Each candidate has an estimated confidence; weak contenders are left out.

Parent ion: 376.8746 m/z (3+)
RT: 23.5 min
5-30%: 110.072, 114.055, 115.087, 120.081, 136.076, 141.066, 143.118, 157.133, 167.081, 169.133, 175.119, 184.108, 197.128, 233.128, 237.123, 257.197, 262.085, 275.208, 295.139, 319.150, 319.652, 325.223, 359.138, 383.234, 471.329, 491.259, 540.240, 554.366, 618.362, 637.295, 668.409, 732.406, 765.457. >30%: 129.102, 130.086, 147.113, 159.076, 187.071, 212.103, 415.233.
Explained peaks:
* 147.113 = y1
* 275.208 = y2
* 471.329 = y4
* 618.362 = y5
* 732.406 = y6
* 415.233 = y7++
* 187.071 = b2
* 129.102 = y1-H2O
* 130.086 = y1-NH3
* 257.197 = y2-H2O
* 554.366 = y5-CH4SO
* 668.409 = y6-CH4SO
* 765.457 = y7-CH4SO
* 383.234 = y7-CH4SO++
* 159.076 = a2
* 169.133 = int(PV-CO)
* 184.108 = int(PN-CO)
* 197.128 = int(PV)
* 212.103 = int(PN)
* 262.085 = int(NM(+15.99))
* 325.223 = int(PVK)
* 359.138 = int(PNM(+15.99))
Candidates, best first: {"DALPNM(+15.99)PVKK": "99%"}
Modifications: oxidation on M6 | Formula: C49H85N13O15S | Theoretical neutral mass: 1127.6009 Da | Precursor mass error: +1.0 ppm | Explained intensity: 74% | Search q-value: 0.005 | From protein: Large ribosomal subunit protein uL14 (rplN, Q31L17) | Observed mass: 1127.602 Da | Order not shown by the fragments: D1-A2, P7-V8

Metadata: Sample: Synechococcus elongatus PCC 7942 = FACHB-805. Isolated thylakoid membranes digested in-solution with trypsin (Rapigest, ammonium bicarbonate), C18 StageTip desalting; nanoLC-MS/MS on a Q Exactive in data-dependent top-10 mode; label-free quantification in Progenesis QI. Conditions of this sample: strain: PCC 7942; material: isolated thylakoid membranes; genotype: wild type; medium: BG11; treatment: growth light (40 µmol photons m-2 s-1); time: 14 days. Protease: trypsin. Spectra were acquired on Q Exactive.